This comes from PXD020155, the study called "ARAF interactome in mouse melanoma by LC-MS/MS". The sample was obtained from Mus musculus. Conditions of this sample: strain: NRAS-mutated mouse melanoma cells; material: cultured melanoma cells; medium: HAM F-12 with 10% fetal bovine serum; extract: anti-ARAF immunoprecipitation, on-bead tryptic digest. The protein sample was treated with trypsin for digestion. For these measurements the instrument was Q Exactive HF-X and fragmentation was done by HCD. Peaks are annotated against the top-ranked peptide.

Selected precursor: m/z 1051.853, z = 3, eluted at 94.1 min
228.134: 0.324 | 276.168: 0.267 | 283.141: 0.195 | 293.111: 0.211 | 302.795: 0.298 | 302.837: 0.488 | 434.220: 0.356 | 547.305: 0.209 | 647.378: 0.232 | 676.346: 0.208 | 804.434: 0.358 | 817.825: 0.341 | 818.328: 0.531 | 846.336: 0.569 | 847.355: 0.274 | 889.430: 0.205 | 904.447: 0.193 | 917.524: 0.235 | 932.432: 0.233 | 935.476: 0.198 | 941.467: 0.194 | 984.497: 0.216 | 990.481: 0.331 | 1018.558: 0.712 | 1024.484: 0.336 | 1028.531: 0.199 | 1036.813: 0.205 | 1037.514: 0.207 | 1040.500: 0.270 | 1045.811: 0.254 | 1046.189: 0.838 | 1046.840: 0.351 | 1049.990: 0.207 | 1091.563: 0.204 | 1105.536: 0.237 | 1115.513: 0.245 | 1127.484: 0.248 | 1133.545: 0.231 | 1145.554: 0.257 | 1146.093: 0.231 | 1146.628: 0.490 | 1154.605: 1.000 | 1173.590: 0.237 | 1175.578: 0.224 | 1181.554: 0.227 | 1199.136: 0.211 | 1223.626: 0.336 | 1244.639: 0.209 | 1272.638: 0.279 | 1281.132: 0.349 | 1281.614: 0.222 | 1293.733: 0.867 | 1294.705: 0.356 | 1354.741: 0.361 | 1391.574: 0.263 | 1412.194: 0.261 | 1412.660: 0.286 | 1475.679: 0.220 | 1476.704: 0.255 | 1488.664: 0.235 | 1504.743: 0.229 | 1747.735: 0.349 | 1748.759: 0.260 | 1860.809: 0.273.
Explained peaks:
434.220	y4
547.305	y5
676.346	y6
804.434	y7
917.524	y8
1018.558	y9
1293.733	y11
647.378	y11^2
1154.605	y20^2
846.336	b7
1391.574	b12
817.825	b14^2
1747.735	b15
1860.809	b16
1175.578	b20^2
1475.679	b25^2
1146.093	y20-17^2
1046.189	precursor-17^3
818.328	b14^2 iso1
Candidate peptides:
  GQFNFDHPDAFDNELIFKTLKEITEGK (prob. 90%)
Molecular formula: C144H213N35O45; Monoisotopic mass: 3152.5455 Da; Intensity explained: 40%; Bond coverage: 12 of 26; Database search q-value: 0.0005; Organism: Mus musculus; Observed mass: 3152.537 Da; Residues whose order the peaks leave open: G1-H7, P8-D12, N13-E14, F17-K18, T24-E25, G26-K27